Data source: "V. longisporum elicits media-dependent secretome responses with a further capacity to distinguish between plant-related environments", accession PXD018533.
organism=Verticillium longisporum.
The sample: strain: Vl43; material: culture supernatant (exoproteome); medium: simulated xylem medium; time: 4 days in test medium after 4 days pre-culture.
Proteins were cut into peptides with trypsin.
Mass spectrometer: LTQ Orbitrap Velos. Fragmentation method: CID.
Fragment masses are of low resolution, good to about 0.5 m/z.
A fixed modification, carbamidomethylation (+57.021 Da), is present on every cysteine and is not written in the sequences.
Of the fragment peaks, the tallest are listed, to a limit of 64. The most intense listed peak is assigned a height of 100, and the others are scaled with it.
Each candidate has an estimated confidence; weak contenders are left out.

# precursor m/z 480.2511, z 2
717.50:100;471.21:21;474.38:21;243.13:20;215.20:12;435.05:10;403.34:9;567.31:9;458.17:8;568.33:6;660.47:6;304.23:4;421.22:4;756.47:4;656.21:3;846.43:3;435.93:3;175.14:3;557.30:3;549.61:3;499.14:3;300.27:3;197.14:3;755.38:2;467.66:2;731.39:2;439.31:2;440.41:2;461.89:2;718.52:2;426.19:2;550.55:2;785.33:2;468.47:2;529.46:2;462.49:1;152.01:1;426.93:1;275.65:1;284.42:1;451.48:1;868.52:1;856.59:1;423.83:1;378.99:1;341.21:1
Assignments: 175.14: y1 +R, 304.23: y2 +E, 403.34: y3 +V, 474.38: y4 +A, 660.47: y5 +W, 717.50: y6 +G, 846.43: y7 +E, 243.13: b2 +LE, 300.27: b3 +G, 557.30: b5 +WA, 656.21: b6 +V, 215.20: a2, 471.21: prec-H2O++, 718.52: y6 iso1
Best hit: LEGWAVER, almost certain
Calculated monoisotopic mass: 958.4872 Da
Precursor mass error: +0.4 ppm
Matched intensity: 71%
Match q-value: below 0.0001
Order not shown by the fragments: none